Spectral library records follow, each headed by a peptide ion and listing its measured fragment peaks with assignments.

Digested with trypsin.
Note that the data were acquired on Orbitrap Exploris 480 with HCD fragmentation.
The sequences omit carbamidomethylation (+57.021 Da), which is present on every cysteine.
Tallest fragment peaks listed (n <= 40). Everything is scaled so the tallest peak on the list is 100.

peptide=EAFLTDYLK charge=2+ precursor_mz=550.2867
```
102.055/12 <a1>
120.081/100 <F immonium>
129.102/12 <y1-18>
130.086/11 <y1-17>
136.076/14 <Y immonium>
143.118/57
147.113/24 <y1>
155.081/14
171.113/25
173.092/32 <a2>
183.076/17 <b2-18>
201.087/23 <b2>
201.123/14
229.118/8
233.164/20 <internal FL-28>
246.181/5
260.195/10 <y2>
261.159/5 <internal FL>
286.139/32
300.156/5
302.150/5
330.141/7 <b3-18>
348.156/5 <b3>
357.173/8
380.145/13 <internal TDY>
423.260/10 <y3>
443.233/5 <b4-18>
460.277/5
465.236/5
493.228/5 <internal LTDY>
531.313/13
538.286/16 <y4>
630.381/26
639.333/87 <y5>
701.417/37
734.407/5 <y6-18>
752.418/54 <y6>
814.503/9
899.486/30 <y7>
929.528/33
```
ID confidence: confident, 99%

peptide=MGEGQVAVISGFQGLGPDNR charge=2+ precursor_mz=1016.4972
```
136.076/7
175.119/13 <y1>
186.088/9 <internal GQ>
244.093/9 <internal GEG>
289.161/33 <y2>
318.113/10 <b3>
372.154/7
375.134/7 <b4>
392.160/8
501.237/9 <y4>
503.193/20 <b5>
557.236/11
558.262/51 <y5>
574.260/13
584.244/7 <b6-18>
585.311/31
586.302/31
602.260/26 <b6>
628.283/8
656.286/11
673.296/30 <b7>
699.386/8
728.368/33 <y7>
754.377/9
755.354/8
772.362/32 <b8>
856.422/11 <y8>
885.453/14 <b9>
1060.516/42 <y10>
1128.564/12
1147.545/100 <y11>
1192.575/44
1260.629/96 <y12>
1263.651/13
1359.701/46 <y13>
1392.711/13
1430.736/78 <y14>
1493.749/13
1529.821/25 <y15>
1530.803/19
```
ID confidence: confident, 99%

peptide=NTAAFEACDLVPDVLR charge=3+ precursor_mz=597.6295
```
120.081/17 <F immonium>
129.102/4
133.043/5 <C(cam) immonium>
136.076/31
157.134/6
173.128/8
175.119/11 <y1>
185.128/5
188.103/6 <a2>
192.102/13
199.180/4
201.123/7
216.098/14 <b2>
237.123/24
265.118/14
272.161/5
276.064/5 <internal CD>
284.197/5
287.134/6 <b3>
300.180/14 <y5^2>
304.127/13
322.139/8
358.173/7 <b4>
387.271/13 <y3>
407.228/12
435.222/5
502.299/9 <y4>
599.351/100 <y5>
634.284/5 <b6>
647.351/48
688.297/5 <b7-17>
698.419/14 <y6>
736.409/6
760.436/30
811.503/14 <y7>
926.521/7 <y8>
930.539/40
980.380/12 <b9>
981.361/7
1031.601/7
```
ID confidence: confident, 99%